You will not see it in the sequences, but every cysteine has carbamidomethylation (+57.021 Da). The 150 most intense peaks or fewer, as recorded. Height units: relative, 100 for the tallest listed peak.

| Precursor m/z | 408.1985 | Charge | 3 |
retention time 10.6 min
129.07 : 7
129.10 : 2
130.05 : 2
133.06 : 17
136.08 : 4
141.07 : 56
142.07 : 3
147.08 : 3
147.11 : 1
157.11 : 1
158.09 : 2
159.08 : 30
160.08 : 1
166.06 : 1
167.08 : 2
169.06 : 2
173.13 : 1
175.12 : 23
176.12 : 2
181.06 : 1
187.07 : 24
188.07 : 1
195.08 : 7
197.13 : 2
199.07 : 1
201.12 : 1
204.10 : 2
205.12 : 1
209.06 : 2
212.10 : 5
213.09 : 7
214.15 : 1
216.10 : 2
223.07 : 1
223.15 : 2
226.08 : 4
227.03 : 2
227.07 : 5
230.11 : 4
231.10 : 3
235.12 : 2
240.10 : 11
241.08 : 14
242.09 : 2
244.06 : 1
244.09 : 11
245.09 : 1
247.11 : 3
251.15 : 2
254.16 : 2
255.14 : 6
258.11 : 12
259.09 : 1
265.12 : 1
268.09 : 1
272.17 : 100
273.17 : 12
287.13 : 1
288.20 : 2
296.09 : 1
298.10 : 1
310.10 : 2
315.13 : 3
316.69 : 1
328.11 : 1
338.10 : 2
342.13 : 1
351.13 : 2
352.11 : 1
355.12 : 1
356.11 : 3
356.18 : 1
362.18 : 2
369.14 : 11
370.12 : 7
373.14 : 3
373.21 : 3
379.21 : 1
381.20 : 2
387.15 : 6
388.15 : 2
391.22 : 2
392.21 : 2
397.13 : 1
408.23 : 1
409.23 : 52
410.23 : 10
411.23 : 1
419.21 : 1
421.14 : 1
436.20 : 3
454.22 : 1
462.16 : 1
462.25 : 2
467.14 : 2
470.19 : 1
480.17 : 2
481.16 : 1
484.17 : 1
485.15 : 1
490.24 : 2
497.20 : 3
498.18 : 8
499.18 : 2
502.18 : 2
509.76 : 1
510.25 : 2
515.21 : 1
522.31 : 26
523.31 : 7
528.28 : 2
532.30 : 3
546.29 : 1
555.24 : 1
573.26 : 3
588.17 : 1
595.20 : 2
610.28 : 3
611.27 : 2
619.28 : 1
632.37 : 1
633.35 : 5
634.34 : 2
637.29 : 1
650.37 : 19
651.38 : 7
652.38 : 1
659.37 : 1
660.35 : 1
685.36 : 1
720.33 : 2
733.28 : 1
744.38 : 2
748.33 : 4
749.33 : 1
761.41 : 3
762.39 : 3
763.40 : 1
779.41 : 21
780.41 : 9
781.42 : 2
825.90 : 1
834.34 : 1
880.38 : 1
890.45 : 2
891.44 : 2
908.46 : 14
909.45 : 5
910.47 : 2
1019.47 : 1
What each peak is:
175.12 → y1
272.17 → y2
205.12 → y3++
522.31 → y4
650.37 → y5
779.41 → y6
908.46 → y7
187.07 → b2
315.13 → b3
157.11 → y1-H2O
158.09 → y1-NH3
254.16 → y2-H2O
255.14 → y2-NH3
391.22 → y3-H2O
392.21 → y3-NH3
633.35 → y5-NH3
761.41 → y6-H2O
762.39 → y6-NH3
381.20 → y6-H2O++
890.45 → y7-H2O
509.76 → y8-H2O++
510.25 → y8-NH3++
169.06 → b2-H2O
298.10 → b3-NH3
159.08 → a2
287.13 → a3
216.10 → int(DQ-CO)
223.15 → int(IH-CO)
230.11 → int(QE-CO)
235.12 → int(HP)
240.10 → int(QE-H2O)
244.09 → int(DQ)
251.15 → int(IH)
258.11 → int(QE)
355.12 → int(DQE-H2O)
369.14 → int(QEE-H2O)
373.14 → int(DQE)
379.21 → int(QIH)
387.15 → int(QEE)
502.18 → int(DQEE)
515.21 → int(QEEQ)
160.08 → a2 isotope
176.12 → y1 isotope
188.07 → b2 isotope
245.09 → int(DQ) isotope
273.17 → y2 isotope
388.15 → int(QEE) isotope
523.31 → y4 isotope
651.38 → y5 isotope
652.38 → y5 2nd isotope
763.40 → y6-NH3 isotope
780.41 → y6 isotope
781.42 → y6 2nd isotope
909.45 → y7 isotope
Proposed peptide: ADQEEQIHPR - 0.99
Chemical formula: C50H79N17O19; Matched intensity: 55%; Bond coverage: 8 of 9; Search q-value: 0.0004

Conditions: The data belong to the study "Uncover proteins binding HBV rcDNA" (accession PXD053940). Material from Homo sapiens was analysed. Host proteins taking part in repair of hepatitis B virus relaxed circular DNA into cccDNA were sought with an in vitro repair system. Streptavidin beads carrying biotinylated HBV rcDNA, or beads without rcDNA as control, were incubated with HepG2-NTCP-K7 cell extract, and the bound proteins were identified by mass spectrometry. Sample conditions: strain: HepG2-NTCP-K7; material: cell extract; time: 5 min; extract: streptavidin bead pull-down, urea elution. The digesting enzyme was trypsin. The peptide ions were fragmented by HCD; the mass spectrometer was Orbitrap Exploris 480.